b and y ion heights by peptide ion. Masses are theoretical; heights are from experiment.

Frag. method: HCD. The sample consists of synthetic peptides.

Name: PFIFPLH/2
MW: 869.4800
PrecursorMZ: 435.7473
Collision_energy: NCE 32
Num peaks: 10
156.077 999 y(1)
245.128 500 b(2)
269.161 130 y(2)
358.213 200 b(3)
366.214 709 y(3)
505.281 70 b(4)
513.282 280 y(4)
602.334 30 b(5)
626.366 90 y(5)
773.434 80 y(6)

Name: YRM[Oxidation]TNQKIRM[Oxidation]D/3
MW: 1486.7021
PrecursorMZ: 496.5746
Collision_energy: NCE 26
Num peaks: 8
341.652 111 b(5)²⁺
405.682 111 b(6)²⁺
437.181 222 y(3)
526.271 111 b(8)²⁺
550.265 999 y(4)
678.360 444 y(5)
682.298 333 b(5)
810.356 222 b(6)

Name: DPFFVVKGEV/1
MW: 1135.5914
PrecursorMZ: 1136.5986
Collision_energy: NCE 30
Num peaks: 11
213.087 90 b(2)
360.155 639 b(3)
432.245 559 y(4)
507.224 879 b(4)
531.314 340 y(5)
606.292 999 b(5)
630.382 110 y(6)
705.361 410 b(6)
890.477 80 b(8)
1019.520 160 b(9)
1021.572 220 y(9)

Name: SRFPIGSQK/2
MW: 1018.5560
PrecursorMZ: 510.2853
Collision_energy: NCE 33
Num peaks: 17
147.113 999 y(1)
244.140 290 b(2)
244.634 70 b(4)²⁺
275.171 160 y(2)
329.687 70 b(6)²⁺
362.203 150 y(3)
373.203 100 b(7)²⁺
391.209 430 b(3)
419.225 380 y(4)
488.262 110 b(4)
532.309 90 y(5)
601.346 899 b(5)
629.362 310 y(6)
658.367 849 b(6)
745.399 969 b(7)
776.430 240 y(7)
873.458 739 b(8)

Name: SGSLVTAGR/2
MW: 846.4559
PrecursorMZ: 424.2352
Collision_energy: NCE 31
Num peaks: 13
145.061 160 b(2)
175.119 70 y(1)
232.093 290 b(3)
232.140 60 y(2)
252.150 10 y(5)²⁺
303.178 140 y(3)
345.177 60 b(4)
404.225 999 y(4)
444.245 10 b(5)
503.294 969 y(5)
616.378 220 y(6)
703.410 120 y(7)
760.431 40 y(8)

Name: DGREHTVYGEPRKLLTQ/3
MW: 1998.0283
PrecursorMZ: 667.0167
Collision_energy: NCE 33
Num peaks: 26
147.076 999 y(1)
173.056 23 b(2)
248.124 360 y(2)
298.133 128 b(5)²⁺
329.157 46 b(3)
348.657 534 b(6)²⁺
398.191 197 b(7)²⁺
428.274 163 y(7)²⁺
458.199 35 b(4)
479.723 46 b(8)²⁺
508.233 46 b(9)²⁺
521.306 35 y(9)²⁺
572.755 81 b(10)²⁺
595.258 163 b(5)
602.838 58 y(10)²⁺
696.306 93 b(6)
699.331 46 b(12)²⁺
763.379 116 b(13)²⁺
795.374 116 b(7)
819.921 139 b(14)²⁺
855.541 163 y(7)
876.463 267 b(15)²⁺
926.987 128 b(16)²⁺
1041.605 128 y(9)
1144.502 105 b(10)
1204.668 139 y(10)

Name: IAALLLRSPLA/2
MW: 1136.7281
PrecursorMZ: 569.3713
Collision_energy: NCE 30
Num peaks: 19
185.128 869 b(2)
203.139 40 y(2)
256.166 829 b(3)
300.192 110 y(3)
369.250 400 b(4)
387.224 70 y(4)
419.779 70 b(8)²⁺
468.305 60 b(9)²⁺
482.334 120 b(5)
543.325 280 y(5)
656.409 819 y(6)
751.519 130 b(7)
769.493 999 y(7)
838.551 180 b(8)
882.577 460 y(8)
935.604 60 b(9)
953.614 779 y(9)
1024.651 290 y(10)
1048.688 30 b(10)

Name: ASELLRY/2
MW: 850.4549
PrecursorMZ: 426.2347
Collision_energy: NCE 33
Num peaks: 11
159.076 260 b(2)
182.081 140 y(1)
282.679 10 y(4)²⁺
288.119 50 b(3)
338.182 290 y(2)
401.203 10 b(4)
451.266 609 y(3)
564.350 999 y(4)
670.388 30 b(6)
693.393 869 y(5)
780.425 500 y(6)